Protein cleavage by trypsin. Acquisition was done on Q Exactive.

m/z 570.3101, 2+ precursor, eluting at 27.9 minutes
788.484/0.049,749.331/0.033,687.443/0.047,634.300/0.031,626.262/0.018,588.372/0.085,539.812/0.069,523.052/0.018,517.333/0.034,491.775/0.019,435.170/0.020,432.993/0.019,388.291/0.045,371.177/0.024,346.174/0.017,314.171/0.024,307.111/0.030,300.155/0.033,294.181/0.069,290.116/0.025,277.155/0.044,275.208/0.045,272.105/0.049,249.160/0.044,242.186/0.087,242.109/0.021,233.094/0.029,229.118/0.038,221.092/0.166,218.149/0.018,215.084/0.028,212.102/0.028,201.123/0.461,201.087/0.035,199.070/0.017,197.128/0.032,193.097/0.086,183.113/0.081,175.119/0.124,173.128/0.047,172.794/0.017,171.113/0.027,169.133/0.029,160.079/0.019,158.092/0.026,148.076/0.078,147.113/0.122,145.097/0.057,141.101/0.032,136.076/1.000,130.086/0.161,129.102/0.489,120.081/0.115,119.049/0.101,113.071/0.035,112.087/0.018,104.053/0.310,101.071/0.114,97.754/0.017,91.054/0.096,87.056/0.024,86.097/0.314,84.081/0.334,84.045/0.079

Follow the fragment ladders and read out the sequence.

With m/z 570.3101 and charge 2+, the precursor has a neutral mass of 1138.606 Da.

y ions, from the C-terminus, starting at water plus a proton (19.018):
y1 147.113: +128.095 = K
y2 275.208: +128.095 = K
y3 388.291: +113.083 = L/I
y4 517.333: +129.042 = E
y5 588.372: +71.039 = A
y6 687.443: +99.071 = V
y7 788.484: +101.041 = T
Between the last y ion and the whole peptide (MH+): 351.13 = a stretch that the mass alone does not identify

Reading, N- to C-terminus: <351.13>TVAELKK (unresolved stretches are given as masses). L = Leu or Ile.

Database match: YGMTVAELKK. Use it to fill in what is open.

351.13: YGM, 351.125 by calculation
The peptide's calculated mass is 1138.606 Da.

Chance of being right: 0.99
Matched peaks: imm. E-H2O 84.045, imm. K-NH3 84.081, imm. L/I 86.097, imm. M 104.053, y1-H2O 129.102, y1-NH3 130.086, imm. Y 136.076, y1 147.113, VA internal 171.113, TV-CO internal 173.128, TV-H2O internal 183.113, a2 193.097, AE internal 201.087, TV internal 201.123, MT-H2O internal 215.084, b2 221.092, MT internal 233.094, LK internal 242.186, GMT-H2O internal 272.105, y2 275.208, GMT internal 290.116, VAE internal 300.155, AEL internal 314.171, y3 388.291, b4-H2O 435.170, y4 517.333, y5 588.372, y6 687.443, y7 788.484